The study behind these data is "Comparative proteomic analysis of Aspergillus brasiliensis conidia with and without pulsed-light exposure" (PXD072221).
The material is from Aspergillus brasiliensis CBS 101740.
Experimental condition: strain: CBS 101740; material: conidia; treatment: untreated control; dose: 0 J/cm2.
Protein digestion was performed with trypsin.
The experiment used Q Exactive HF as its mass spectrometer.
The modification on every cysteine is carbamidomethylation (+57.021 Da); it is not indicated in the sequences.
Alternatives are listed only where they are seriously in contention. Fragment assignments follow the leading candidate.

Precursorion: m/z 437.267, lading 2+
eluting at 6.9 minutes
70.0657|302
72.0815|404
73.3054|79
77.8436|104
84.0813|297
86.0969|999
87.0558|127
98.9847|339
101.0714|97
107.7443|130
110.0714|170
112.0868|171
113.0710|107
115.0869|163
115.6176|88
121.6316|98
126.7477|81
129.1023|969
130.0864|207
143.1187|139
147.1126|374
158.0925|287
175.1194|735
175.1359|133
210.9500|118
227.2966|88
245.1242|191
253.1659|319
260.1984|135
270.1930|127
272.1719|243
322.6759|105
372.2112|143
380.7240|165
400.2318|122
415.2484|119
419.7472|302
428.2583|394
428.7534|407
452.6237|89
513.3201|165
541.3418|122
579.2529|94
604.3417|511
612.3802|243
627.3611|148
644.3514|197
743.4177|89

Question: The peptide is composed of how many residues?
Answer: Number of residues: 8.

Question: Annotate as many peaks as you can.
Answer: y1 +R (175.1194), y6 (604.3417), y7 2+ +R (380.7240), b2 +LR (270.1930), b4 +GT (428.2583), b5 +L (541.3418), b6 +A (612.3802), y1-NH3 (158.0925), y2-NH3 (245.1242), y7-NH3 (743.4177), y7-NH3 2+ (372.2112), b2-NH3 (253.1659), precursor-NH3 2+ (428.7534), immonium L/I (86.0969), immonium R-NH3 (112.0868)

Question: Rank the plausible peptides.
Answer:
  LRGTLASR (very high)

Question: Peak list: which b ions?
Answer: b2, b4, b5 and b6.

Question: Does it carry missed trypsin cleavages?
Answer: 1 found, after R2.